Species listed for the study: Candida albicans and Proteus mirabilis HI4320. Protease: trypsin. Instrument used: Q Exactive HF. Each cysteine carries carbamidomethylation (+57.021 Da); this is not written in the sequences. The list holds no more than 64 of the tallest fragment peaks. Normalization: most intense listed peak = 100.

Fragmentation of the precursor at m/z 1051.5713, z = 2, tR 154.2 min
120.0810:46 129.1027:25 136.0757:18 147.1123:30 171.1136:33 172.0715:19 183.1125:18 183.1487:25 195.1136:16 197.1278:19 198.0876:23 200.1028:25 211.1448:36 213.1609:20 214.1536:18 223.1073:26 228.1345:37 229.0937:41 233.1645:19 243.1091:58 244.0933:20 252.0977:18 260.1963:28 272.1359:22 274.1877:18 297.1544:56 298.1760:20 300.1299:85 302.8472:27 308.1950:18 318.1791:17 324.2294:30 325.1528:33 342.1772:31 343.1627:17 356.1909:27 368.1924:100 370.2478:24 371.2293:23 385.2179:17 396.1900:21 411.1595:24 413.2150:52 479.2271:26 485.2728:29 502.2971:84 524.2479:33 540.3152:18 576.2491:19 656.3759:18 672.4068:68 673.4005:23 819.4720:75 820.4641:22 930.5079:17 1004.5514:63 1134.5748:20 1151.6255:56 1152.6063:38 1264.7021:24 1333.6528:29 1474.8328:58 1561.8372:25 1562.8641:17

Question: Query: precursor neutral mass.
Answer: From (m/z − 1.00728) × 2 we get 2101.128 Da.

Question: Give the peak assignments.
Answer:
147.1123 → y1
260.1963 → y2
502.2971 → y4
672.4068 → y6
819.4720 → y7
1004.5514 → y9
1151.6255 → y10
1264.7021 → y11
1474.8328 → y13
171.1136 → b2
228.1345 → b3
342.1772 → b4
413.2150 → b5
129.1027 → y1-H2O
370.2478 → y3-H2O
371.2293 → y3-NH3
485.2728 → y4-NH3
930.5079 → y8-NH3
325.1528 → b4-NH3
396.1900 → b5-NH3
524.2479 → b6-NH3
385.2179 → a5
172.0715 → int(GN)
183.1487 → int(PL-CO)
200.1028 → int(AQ)
211.1448 → int(PL)
229.0937 → int(GGN)
243.1091 → int(NQ)
298.1760 → int(SPL)
300.1299 → int(GGNA)
318.1791 → int(LFG)
324.2294 → int(PLL)
356.1909 → int(INQ)
656.3759 → int(PLLFGQ)
120.0810 → imm(F)

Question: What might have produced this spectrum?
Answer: LGGNAQSPLLFGQFGINQLK [0.99]